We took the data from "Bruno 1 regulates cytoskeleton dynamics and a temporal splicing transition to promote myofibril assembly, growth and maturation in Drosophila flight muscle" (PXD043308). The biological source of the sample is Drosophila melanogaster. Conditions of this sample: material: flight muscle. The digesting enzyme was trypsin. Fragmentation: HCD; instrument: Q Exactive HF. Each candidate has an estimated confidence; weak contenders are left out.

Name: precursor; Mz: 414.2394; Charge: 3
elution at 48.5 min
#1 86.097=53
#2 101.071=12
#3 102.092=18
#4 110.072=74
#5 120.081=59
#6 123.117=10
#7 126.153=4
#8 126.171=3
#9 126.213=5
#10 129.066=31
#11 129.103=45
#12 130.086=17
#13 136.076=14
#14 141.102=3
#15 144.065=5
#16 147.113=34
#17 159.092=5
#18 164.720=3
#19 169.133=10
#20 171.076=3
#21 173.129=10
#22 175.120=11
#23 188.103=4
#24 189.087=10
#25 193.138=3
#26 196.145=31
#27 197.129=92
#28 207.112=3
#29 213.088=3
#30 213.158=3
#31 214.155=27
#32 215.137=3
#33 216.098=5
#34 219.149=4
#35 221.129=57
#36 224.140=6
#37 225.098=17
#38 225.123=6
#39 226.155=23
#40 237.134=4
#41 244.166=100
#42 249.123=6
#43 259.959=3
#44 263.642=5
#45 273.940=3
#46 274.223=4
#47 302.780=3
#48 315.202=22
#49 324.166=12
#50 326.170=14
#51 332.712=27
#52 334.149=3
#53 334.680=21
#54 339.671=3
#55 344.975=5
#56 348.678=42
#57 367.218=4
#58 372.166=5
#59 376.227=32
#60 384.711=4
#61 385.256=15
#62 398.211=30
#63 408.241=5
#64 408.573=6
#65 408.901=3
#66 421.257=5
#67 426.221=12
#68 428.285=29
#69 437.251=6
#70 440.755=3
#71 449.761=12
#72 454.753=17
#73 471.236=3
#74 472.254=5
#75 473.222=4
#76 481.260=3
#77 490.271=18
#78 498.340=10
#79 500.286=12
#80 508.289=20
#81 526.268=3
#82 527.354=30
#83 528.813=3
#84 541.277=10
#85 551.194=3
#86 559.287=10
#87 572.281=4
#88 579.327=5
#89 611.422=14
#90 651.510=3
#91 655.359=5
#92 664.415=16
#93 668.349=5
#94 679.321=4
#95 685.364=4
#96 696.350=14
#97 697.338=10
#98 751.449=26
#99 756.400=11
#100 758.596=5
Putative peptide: QITFSHVLAPK (99%)
Mods: none | Monoisotopic mass: 1239.6976 Da | Source protein: Staphylococcal nuclease domain-containing protein 1 (Tudor-SN, Q9W0S7) | Protein positions: 52-62 | Protein's organism: Drosophila melanogaster | Observed mass: 1239.696 Da | Order not fixed by the main ion series: Q1-I2
Ion assignments: L/I immonium = 86.097; a1 = 101.071; H immonium = 110.072; F immonium = 120.081; y1-H2O = 129.103; y1-NH3 = 130.086; y1 = 147.113; int(IT-H2O) = 197.129; int(VL) = 213.158; a2 = 214.155; int(IT) = 215.137; int(TF-CO) = 221.129; b2-H2O = 224.140; int(SH) = 225.098; b2-NH3 = 225.123; y2-H2O = 226.155; int(HV) = 237.134; y2 = 244.166; int(TF) = 249.123; y3 = 315.202; int(SHV) = 324.166; b3-NH3 = 326.170; y6++ = 332.712; b6-H2O++ = 348.678; y7-H2O++ = 367.218; int(FSH) = 372.166; y7++ = 376.227; b7-H2O++ = 398.211; precursor-H2O+++ = 408.241; precursor-H2O+++ isotope = 408.573; int(HVLA) = 421.257; y4 = 428.285; int(SHVL) = 437.251; y8-H2O++ = 440.755; y8++ = 449.761; b8-H2O++ = 454.753; int(FSHV) = 471.236; b4-H2O = 472.254; b4 = 490.271; y9++ = 500.286; y5 = 527.354; b5-H2O = 559.287; y6 = 664.415; b6-H2O = 696.350; b6-NH3 = 697.338; y7 = 751.449